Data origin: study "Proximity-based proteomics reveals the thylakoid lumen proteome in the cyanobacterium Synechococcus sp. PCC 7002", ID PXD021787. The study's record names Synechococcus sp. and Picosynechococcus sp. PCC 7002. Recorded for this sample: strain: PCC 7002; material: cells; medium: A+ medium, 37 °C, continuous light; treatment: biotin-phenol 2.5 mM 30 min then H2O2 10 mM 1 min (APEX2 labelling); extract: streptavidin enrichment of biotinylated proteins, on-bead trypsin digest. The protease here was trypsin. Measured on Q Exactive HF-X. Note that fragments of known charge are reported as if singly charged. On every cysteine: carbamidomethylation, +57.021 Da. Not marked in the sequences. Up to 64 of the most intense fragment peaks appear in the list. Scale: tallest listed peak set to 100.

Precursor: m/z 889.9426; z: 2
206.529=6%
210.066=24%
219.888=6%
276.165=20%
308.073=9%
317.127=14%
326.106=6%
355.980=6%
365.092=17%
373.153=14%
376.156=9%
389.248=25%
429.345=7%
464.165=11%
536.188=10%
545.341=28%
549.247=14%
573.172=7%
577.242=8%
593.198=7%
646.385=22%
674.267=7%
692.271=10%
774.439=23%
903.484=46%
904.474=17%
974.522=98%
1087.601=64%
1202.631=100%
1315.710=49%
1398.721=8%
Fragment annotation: 276.165 [y2 +TR], 389.248 [y3 +I], 545.341 [y5 +GV], 646.385 [y6 +T], 774.439 [y7 +Q], 903.484 [y8 +E], 974.522 [y9 +A], 1087.601 [y10 +L], 1202.631 [y11 +D], 1315.710 [y12 +L], 317.127 [b3 +VGC], 464.165 [b4 +M[Oxidation]], 577.242 [b5 +L], 692.271 [b6 +D], 674.267 [b6-H2O], 549.247 [a5], 308.073 [CM[Oxidation] internal], 365.092 [GCM[Oxidation] internal]
Plausible peptides:
1) VGCM[Oxidation]LDLAEQTGVITR, 99%
Elemental formula: C73H127N21O26S2
Precursor error: +0.2 ppm
Bonds covered: 11 of 15
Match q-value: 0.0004
Protein: Protein RecA (recA, P14582)
Residues: 275-290
Measured neutral mass: 1777.871 Da
Order not shown by the fragments: V1-C3, G12-V13, T15-R16